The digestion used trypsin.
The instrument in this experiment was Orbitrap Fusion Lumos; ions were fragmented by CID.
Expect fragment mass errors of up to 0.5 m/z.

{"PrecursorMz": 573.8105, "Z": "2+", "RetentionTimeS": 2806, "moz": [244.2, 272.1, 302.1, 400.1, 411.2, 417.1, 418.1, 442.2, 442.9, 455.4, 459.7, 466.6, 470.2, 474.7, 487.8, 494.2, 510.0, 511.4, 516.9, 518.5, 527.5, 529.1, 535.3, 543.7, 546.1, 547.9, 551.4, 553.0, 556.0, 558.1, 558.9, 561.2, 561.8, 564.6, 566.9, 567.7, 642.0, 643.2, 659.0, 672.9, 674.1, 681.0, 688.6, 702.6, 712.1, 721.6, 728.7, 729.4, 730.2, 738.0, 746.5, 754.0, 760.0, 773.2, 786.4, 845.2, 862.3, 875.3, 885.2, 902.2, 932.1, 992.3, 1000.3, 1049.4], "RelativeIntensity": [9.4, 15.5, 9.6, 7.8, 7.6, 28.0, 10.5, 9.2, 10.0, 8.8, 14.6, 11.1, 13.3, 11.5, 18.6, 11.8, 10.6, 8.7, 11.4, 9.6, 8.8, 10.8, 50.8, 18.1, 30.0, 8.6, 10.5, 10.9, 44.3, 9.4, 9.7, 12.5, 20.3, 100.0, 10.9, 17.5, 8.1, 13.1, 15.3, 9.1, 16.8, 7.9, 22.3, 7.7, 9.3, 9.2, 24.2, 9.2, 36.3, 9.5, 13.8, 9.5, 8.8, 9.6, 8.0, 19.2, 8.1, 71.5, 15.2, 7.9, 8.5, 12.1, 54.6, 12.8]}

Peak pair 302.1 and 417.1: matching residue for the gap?
Gap of 115.0 observed, consistent with residue mass 115.0 for aspartate (D).

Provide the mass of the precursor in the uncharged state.
A neutral mass of 1145.606 Da follows from (m/z − 1.00728) × 2.

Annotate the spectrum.
b3 302.1
y4-H2O 400.1
b4 417.1
y5-NH3 529.1
y5 546.1
precursor-H2O^2 564.6
y6 659.0
y7 730.2
y8 845.2
y9 992.3
b10 1000.3
y10 1049.4

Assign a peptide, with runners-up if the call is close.
PGFDAIQATVK (0.99)

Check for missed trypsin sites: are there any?
Zero.